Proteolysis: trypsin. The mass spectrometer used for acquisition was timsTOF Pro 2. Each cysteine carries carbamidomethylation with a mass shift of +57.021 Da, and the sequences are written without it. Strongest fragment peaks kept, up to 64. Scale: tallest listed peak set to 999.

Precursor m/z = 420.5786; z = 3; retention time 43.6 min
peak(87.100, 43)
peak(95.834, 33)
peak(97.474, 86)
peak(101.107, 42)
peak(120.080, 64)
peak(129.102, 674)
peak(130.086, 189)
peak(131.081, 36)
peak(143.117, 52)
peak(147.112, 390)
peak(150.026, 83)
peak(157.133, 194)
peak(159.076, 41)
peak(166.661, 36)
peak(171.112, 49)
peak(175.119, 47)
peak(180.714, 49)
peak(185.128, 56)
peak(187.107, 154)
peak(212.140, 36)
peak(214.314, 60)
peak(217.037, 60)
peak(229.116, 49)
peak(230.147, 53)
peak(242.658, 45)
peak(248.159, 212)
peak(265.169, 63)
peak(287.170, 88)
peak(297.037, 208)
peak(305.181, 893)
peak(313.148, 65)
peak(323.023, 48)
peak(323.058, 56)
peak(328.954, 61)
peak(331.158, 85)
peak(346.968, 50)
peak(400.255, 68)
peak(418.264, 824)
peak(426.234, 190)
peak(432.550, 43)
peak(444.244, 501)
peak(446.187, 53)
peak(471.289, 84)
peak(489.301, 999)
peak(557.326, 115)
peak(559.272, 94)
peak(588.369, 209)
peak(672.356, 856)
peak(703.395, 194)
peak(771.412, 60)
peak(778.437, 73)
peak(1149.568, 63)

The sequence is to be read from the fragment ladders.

Precursor neutral mass is 1258.714 Da (m/z 420.5786, charge state 3+).

Stepping through the y ions from the C-terminus, beginning from water plus a proton (19.018):
y1 147.112: +128.094 = K
y2 248.159: +101.047 = T
y3 305.181: +57.022 = G
y4 418.264: +113.083 = L/I
y5 489.301: +71.037 = A
y6 588.369: +99.068 = V
y7 703.395: +115.026 = D
Difference between MH+ and the last y ion: 556.33 = a gap of unknown composition

Series: b; read from: N-terminus; start: a proton (1.007):
b 331.158: +330.151 = a gap of unknown composition
b 444.244: +113.086 = L/I
b 557.326: +113.082 = L/I
b 672.356: +115.030 = D

These steps get as far as [gap 330.151]LLDVALGTK, leaving the gaps open. Leu and Ile weigh the same, so both are written L.

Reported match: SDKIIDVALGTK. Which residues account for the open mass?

330.151: SDK, 330.154 by calculation
The whole peptide comes to 1258.713 Da, against 1258.714 measured.

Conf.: 0.99
What each peak is: 147.112 (y1), 248.159 (y2), 305.181 (y3), 418.264 (y4), 489.301 (y5), 588.369 (y6), 703.395 (y7), 331.158 (b3), 444.244 (b4), 557.326 (b5), 672.356 (b6), 129.102 (y1-H2O), 130.086 (y1-NH3), 230.147 (y2-H2O), 287.170 (y3-H2O), 400.255 (y4-H2O), 471.289 (y5-H2O), 313.148 (b3-H2O), 426.234 (b4-H2O), 131.081 (internal GT-CO), 143.117 (internal VA-CO), 157.133 (internal AL-CO), 159.076 (internal GT), 171.112 (internal VA), 185.128 (internal AL), 229.116 (internal ID), 101.107 (imm(K))